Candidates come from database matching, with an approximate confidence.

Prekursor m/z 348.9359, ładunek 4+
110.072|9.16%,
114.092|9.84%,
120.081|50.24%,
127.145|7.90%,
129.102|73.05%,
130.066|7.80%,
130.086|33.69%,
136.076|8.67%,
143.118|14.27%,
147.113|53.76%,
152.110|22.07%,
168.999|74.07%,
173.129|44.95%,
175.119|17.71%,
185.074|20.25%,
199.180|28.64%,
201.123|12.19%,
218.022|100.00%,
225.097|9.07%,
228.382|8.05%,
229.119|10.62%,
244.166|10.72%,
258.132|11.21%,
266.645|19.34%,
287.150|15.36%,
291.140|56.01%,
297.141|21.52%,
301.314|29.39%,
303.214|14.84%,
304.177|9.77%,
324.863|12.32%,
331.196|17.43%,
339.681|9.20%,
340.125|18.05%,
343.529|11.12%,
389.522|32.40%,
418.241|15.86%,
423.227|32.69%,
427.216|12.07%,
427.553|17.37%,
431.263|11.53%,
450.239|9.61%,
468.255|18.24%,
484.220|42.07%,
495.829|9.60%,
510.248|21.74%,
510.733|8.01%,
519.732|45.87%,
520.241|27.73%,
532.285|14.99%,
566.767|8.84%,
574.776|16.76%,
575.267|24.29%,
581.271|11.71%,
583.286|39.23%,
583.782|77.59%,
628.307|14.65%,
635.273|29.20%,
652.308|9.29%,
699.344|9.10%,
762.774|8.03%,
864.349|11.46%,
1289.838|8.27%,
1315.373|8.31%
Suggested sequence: LIFRESDNDRK 99%
Bonds covered: 7 of 10; From protein: Inositol polyphosphate-5-phosphatase A (Inpp5a, Q7TNC9); Residues: 266-276; Neutral mass: 1391.714 Da; Order not shown by the fragments: R4-D7
Matched peaks: 120.081 (F immonium); 129.102 (y1-H2O); 130.086 (y1-NH3); 147.113 (y1); 152.110 (y2^2); 199.180 (a2); 258.132 (y4-NH3^2); 266.645 (y4^2); 303.214 (y2); 389.522 (y9^3); 418.241 (y3); 427.216 (y10^3); 427.553 (y10^3 13C); 510.248 (y8^2); 532.285 (y4); 574.776 (y9-H2O^2); 575.267 (y9-NH3^2); 583.782 (y9^2)

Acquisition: The sample under study is from Mus musculus. Sample details: strain: C57BL/10J; extract: SDS lysate, MED FASP LysC and trypsin digest. The protease here was trypsin. Fragment spectra were generated by HCD and measured on Q Exactive HF.